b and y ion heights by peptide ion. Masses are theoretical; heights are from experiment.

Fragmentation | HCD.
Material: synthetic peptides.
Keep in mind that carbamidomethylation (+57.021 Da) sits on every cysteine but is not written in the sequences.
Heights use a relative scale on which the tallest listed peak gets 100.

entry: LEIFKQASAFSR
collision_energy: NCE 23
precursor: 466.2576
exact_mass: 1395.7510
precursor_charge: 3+
"m/z","Int.","annotation"
"175.119","2","y1+"
"205.113","2","y3++"
"240.632","2","y4++"
"243.134","58","b2+"
"262.151","3","y2+"
"284.148","1","y5++"
"356.218","4","b3+"
"409.219","13","y3+"
"415.742","2","b7++"
"447.743","17","y8++"
"459.258","2","b8++"
"480.257","12","y4+"
"503.286","1","b4+"
"521.277","34","y9++"
"567.289","10","y5+"
"577.819","100","y10++"
"638.326","6","y6+"
"642.341","29","y11++"
"766.384","6","y7+"
"894.479","2","y8+"

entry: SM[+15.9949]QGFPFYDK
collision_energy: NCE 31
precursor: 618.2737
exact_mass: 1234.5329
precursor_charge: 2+
"m/z","Int.","annotation"
"147.113","12","y1+"
"235.075","53","b2+"
"262.140","22","y2+"
"335.166","5","y5++"
"363.133","10","b3+"
"420.155","10","b4+"
"425.203","31","y3+"
"501.240","1","y8++"
"567.223","5","b5+"
"572.271","10","y4+"
"574.758","4","y9++"
"669.324","100","y5+"
"816.393","16","y6+"
"873.414","50","y7+"
"1001.473","35","y8+"

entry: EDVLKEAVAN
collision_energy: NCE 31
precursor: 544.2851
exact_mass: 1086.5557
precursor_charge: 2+
"m/z","Int.","annotation"
"133.061","100","y1+"
"204.098","44","y2+"
"245.077","27","b2+"
"303.166","3","y3+"
"344.145","18","b3+"
"393.206","2","b7++"
"457.229","5","b4+"
"585.324","2","b5+"
"631.341","16","y6+"
"714.367","5","b6+"
"744.425","15","y7+"
"785.404","15","b7+"
"843.493","5","y8+"
"884.472","11","b8+"
"955.509","6","b9+"
"958.520","1","y9+"

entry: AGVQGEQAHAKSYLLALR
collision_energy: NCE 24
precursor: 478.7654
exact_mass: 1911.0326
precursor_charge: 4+
"m/z","Int.","annotation"
"129.066","9","b2+"
"175.119","3","y1+"
"228.134","28","b3+"
"236.666","3","y4++"
"288.203","3","y2+"
"356.193","7","b4+"
"359.240","21","y3+"
"457.602","3","y12+++"
"472.324","26","y4+"
"480.913","3","b14+++"
"482.303","2","y8++"
"500.616","3","y13+++"
"517.821","5","y9++"
"518.607","2","b15+++"
"519.623","100","y14+++"
"542.257","3","b6+"
"562.309","90","y15+++"
"585.408","7","y5+"
"586.351","5","y10++"
"595.332","28","y16+++"
"614.339","40","y17+++"
"621.870","5","y11++"
"685.899","5","y12++"
"720.865","3","b14++"
"748.472","2","y6+"
"750.420","3","y13++"
"778.931","26","y14++"
"842.960","9","y15++"

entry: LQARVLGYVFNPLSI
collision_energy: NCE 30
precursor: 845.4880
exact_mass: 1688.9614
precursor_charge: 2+
"m/z","Int.","annotation"
"132.102","2","y1+"
"219.134","14","y2+"
"242.150","5","b2+"
"313.187","1","b3+"
"332.218","2","y3+"
"429.271","62","y4+"
"451.266","6","b8++"
"469.288","3","b4+"
"500.801","14","b9++"
"543.314","8","y5+"
"568.357","5","b5+"
"574.335","9","b10++"
"631.356","23","b11++"
"679.883","15","b12++"
"681.441","13","b6+"
"738.462","7","b7+"
"789.451","2","y7+"
"901.525","33","b8+"
"1000.594","41","b9+"
"1147.662","33","b10+"
"1261.705","100","b11+"
"1471.842","2","b13+"

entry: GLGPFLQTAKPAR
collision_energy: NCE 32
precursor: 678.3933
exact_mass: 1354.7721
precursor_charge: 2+
"m/z","Int.","annotation"
"171.113","11","b2+"
"175.119","13","y1+"
"228.134","7","b3+"
"246.156","2","y2+"
"325.187","3","b4+"
"343.209","58","y3+"
"386.227","4","y7++"
"442.769","13","y8++"
"471.304","22","y4+"
"472.255","9","b5+"
"516.303","6","y9++"
"542.341","27","y5+"
"555.819","4","b11++"
"564.830","65","y10++"
"585.340","16","b6+"
"593.341","100","y11++"
"643.389","67","y6+"
"649.883","6","y12++"
"713.398","3","b7+"
"771.447","98","y7+"
"814.446","1","b8+"
"884.531","46","y8+"
"1013.578","2","b10+"
"1031.600","19","y9+"
"1128.652","12","y10+"
"1181.668","2","b12+"
"1185.674","16","y11+"

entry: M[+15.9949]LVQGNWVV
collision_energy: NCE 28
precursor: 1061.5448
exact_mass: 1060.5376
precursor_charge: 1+
"m/z","Int.","annotation"
"261.127","47","b2+"
"360.195","91","b3+"
"488.254","40","b4+"
"517.277","5","y4+"
"545.275","20","b5+"
"659.318","43","b6+"
"702.357","28","y6+"
"801.425","7","y7+"
"845.397","100","b7+"
"944.466","29","b8+"

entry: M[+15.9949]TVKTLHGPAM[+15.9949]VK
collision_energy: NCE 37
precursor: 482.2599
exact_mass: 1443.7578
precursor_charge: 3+
"m/z","Int.","annotation"
"147.113","52","y1+"
"246.181","23","y2+"
"249.090","28","b2+"
"281.157","22","y5++"
"309.668","2","y6++"
"348.159","10","b3+"
"378.197","47","y7++"
"393.217","16","y3+"
"414.226","3","b7++"
"434.739","7","y8++"
"442.737","7","b8++"
"464.254","21","y4+"
"476.254","13","b4+"
"485.263","16","y9++"
"491.263","3","b9++"
"526.781","19","b10++"
"549.310","33","y10++"
"561.307","43","y5+"
"577.301","13","b5+"
"598.845","12","y11++"
"618.328","100","y6+"
"649.368","2","y12++"
"690.385","10","b6+"
"755.387","30","y7+"
"827.444","3","b7+"
"868.471","8","y8+"
"884.466","1","b8+"
"969.519","12","y9+"
"1052.556","1","b10+"
"1097.614","2","y10+"

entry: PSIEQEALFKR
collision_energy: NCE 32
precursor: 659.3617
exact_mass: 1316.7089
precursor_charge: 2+
"m/z","Int.","annotation"
"175.119","38","y1+"
"185.092","78","b2+"
"298.176","23","b3+"
"303.214","13","y2+"
"427.219","29","b4+"
"446.256","6","y7++"
"450.282","23","y3+"
"510.777","12","y8++"
"555.277","9","b5+"
"563.366","21","y4+"
"567.319","29","y9++"
"610.835","37","y10++"
"634.404","50","y5+"
"684.320","6","b6+"
"755.357","7","b7+"
"763.446","55","y6+"
"868.441","3","b8+"
"891.505","81","y7+"
"1015.509","2","b9+"
"1020.547","100","y8+"
"1133.631","39","y9+"
"1143.604","2","b10+"
"1220.663","47","y10+"